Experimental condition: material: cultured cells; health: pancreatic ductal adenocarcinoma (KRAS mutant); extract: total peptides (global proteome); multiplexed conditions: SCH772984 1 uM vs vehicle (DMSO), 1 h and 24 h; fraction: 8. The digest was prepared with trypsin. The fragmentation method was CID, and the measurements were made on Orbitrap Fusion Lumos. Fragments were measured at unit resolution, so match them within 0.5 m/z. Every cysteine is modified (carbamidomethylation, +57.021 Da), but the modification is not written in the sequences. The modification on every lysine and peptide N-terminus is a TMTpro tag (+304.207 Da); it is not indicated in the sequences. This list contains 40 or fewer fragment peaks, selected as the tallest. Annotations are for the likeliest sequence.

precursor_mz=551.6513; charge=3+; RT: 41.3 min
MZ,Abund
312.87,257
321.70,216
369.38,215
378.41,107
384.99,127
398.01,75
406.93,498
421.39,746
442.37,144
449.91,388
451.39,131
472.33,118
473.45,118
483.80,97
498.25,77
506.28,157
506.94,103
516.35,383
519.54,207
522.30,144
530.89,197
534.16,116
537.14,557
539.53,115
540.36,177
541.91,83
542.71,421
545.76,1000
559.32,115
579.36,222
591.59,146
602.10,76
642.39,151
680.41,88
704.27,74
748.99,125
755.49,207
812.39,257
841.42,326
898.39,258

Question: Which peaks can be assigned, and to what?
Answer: 472.33 [y4]; 559.32 [y5 +S]; 841.42 [y8 +PGQ]; 421.39 [y8^2+]; 898.39 [y9 +G]; 449.91 [y9^2+]; 506.28 [y10^2+ +L]; 442.37 [b1 +H]; 642.39 [b3 +VT]; 321.70 [b3^2+]; 755.49 [b4 +L]; 378.41 [b4^2+]; 812.39 [b5 +G]; 406.93 [b5^2+]; 483.80 [b7^2+ +PG]; 591.59 [b9^2+ +QS]; 545.76 [precursor-H2O^3+]

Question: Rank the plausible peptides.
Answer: HVTLGPGQSPLSR
Estimated probability: 0.99

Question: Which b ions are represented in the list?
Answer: b1, b3, b4, b5, b7 and b9.

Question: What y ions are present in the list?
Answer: y4, y5, y8, y9 and y10.

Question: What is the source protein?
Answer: Synemin (SYNM, O15061), residues 1173 to 1185.

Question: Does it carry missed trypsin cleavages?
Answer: Zero.